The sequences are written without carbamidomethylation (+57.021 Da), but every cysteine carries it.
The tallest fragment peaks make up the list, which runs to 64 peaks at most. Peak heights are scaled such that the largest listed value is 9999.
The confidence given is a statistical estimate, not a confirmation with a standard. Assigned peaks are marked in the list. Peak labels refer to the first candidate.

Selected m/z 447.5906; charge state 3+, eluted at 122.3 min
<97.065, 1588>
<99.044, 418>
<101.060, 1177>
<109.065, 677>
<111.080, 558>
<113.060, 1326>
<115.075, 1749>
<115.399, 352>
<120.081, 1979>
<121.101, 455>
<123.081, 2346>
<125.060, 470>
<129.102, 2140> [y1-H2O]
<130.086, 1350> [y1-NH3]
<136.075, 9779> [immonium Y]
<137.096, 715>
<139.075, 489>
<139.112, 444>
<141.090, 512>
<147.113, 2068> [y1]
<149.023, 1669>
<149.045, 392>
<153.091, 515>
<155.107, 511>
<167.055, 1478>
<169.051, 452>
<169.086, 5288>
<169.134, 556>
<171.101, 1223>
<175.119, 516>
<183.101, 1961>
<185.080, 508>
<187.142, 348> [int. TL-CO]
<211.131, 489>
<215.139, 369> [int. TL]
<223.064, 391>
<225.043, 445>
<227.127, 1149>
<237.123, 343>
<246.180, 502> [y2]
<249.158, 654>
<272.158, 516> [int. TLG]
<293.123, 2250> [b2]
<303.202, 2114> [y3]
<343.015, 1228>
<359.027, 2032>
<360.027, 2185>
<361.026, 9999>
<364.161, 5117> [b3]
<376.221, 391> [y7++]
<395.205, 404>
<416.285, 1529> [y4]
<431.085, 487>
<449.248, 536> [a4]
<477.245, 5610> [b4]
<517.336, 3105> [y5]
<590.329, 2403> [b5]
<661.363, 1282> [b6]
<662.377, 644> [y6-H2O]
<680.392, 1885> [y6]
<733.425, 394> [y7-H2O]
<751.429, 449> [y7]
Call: [Delta:H(2)C(2)]-EHALLAYTLGVK - good
Theoretical neutral mass: 1339.7500 Da
Precursor error: -0.0 ppm
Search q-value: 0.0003
Measured neutral mass: 1339.750 Da
Residues whose order the peaks leave open: E1-H2

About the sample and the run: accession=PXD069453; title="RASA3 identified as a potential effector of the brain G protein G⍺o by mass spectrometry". Derived from Mus musculus. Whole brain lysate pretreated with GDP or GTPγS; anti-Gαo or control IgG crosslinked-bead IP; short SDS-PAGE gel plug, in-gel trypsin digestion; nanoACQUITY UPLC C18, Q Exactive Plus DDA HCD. Experimental condition: material: whole brain lysate immunoprecipitate; treatment: anti-Gαo IP, GDP; dose: 100 µM nucleotide; extract: gel plug in-gel tryptic digest. Digest: trypsin. MS instrument: Q Exactive Plus.